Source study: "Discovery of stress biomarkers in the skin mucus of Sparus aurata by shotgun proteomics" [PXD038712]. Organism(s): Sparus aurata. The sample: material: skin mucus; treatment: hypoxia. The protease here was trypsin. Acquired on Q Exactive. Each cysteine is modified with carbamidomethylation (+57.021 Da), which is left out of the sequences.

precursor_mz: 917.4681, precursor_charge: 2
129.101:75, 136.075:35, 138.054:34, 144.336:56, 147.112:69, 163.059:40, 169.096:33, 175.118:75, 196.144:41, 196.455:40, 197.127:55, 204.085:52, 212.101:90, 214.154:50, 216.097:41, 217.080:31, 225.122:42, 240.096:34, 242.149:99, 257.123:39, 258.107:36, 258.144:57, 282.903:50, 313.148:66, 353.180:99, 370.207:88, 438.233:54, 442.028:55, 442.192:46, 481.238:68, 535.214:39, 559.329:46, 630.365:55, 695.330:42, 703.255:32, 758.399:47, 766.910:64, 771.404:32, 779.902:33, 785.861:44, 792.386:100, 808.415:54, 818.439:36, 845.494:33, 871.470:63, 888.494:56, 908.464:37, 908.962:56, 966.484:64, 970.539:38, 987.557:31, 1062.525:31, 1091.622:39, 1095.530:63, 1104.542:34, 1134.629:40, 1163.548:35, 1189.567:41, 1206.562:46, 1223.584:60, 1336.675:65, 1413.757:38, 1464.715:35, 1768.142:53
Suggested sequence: QLQQLQEGTLQEYQK
Estimated confidence: very high, 99%
Formula: C79H128N22O28
Calculated monoisotopic mass: 1832.9268 Da
Error: -2.8 ppm
Bonds covered: 10 of 14
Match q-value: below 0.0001
Taxon: Sparus aurata
Residues whose order the peaks leave open: Q1-L2, G8-T9, Q11-E12, Y13-Q14
Annotated peaks:
ion	m/z
y1-H2O	129.101
imm Y	136.075
y1	147.112
a2	214.154
b2-NH3	225.122
b2	242.149
y2-NH3	258.144
b3-NH3	353.180
b3	370.207
y3	438.233
b4-NH3	481.238
y5	695.330
y6	808.415
parent-H2O++	908.464
parent-NH3++	908.962
y8	966.484
y9	1095.530
y10-NH3	1206.562
y10	1223.584
y11	1336.675
y12	1464.715